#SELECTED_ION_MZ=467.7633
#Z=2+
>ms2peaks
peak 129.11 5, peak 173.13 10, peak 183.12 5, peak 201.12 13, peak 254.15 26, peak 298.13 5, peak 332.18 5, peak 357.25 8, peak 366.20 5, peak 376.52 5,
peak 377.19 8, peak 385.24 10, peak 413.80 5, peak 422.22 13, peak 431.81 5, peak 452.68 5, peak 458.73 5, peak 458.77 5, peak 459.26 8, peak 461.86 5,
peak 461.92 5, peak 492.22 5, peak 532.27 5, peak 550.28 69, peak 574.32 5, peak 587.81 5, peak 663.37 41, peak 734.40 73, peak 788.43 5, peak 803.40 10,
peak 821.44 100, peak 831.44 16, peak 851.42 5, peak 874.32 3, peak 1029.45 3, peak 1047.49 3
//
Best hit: LSALGASTSK [0.99]
Error: -1.1 ppm
Peaks accounted for: 201.12 b2, 254.15 b3-H2O, 332.18 y7^2+, 357.25 a4, 385.24 b4, 422.22 y4, 458.77 precursor-H2O^2+, 459.26 precursor-NH3^2+, 532.27 y6-H2O, 550.28 y6, 663.37 y7, 734.40 y8, 788.43 b9, 821.44 y9

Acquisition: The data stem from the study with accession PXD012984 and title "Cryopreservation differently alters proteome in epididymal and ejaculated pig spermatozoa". organism=Sus scrofa domesticus. For digestion, trypsin was used. The measurements were made on TripleTOF 5600.